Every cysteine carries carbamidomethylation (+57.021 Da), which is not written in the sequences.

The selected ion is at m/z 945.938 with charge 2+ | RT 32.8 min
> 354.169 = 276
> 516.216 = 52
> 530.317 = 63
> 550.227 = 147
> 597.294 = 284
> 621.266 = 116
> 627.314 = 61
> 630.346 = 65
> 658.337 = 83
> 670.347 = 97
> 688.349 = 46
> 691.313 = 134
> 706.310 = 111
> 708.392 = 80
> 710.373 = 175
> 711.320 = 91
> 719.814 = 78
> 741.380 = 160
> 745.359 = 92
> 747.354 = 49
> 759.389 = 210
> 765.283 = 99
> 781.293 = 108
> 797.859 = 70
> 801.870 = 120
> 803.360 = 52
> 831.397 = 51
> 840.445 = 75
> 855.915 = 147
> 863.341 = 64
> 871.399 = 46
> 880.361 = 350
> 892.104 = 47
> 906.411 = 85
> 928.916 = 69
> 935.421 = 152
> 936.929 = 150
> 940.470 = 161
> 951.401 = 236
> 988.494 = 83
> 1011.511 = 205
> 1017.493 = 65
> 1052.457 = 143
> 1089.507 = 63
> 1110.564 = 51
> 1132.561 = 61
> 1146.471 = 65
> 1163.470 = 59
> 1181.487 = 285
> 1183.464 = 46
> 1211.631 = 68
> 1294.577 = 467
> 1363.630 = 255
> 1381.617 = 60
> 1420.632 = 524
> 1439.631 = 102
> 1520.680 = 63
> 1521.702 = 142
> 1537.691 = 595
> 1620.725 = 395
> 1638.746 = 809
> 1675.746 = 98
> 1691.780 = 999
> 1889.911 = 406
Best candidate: YNSGQACVATELSGVTAY
Match probability: 99%
Lower-ranked matches: none found
Modified residues: only the fixed ones | Chemical formula: C80H123N21O30S | Theoretical neutral mass: 1889.8465 Da | Cleavages seen: 11 of 17 | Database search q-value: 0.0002 | Neutral mass: 1889.861 Da | Peptide ends: one end was not made by the enzyme
Marked peaks:
b17-H2O 1691.780
b16 1638.746
b15 1537.691
b14-H2O 1420.632
b12 1294.577
b16-H2O 1620.725
b8 880.361
b11 1181.487
y6 597.294
y3 354.169
b9 951.401
y10 1011.511
y7 710.373
y9 940.470
precursor-H2O(2+) 936.929
b5 550.227
b10 1052.457
b6 621.266
b7 781.293
b8-NH3 863.341
b15-NH3 1520.680
b13 1381.617
b11-H2O 1163.470
y11 1110.564

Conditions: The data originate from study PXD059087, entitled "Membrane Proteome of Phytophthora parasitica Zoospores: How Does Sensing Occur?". Taxon: Phytophthora nicotianae. Sample conditions: material: zoospore flagella membrane fraction; time: zoospore stage; medium: V8 liquid medium, then 2% water agar for 7 days, zoospores released in water; extract: membrane-enriched (Mem-PER), SDS-PAGE gel band in-gel tryptic digest. Enzymatic digestion was performed using trypsin. Instrument used: timsTOF Pro.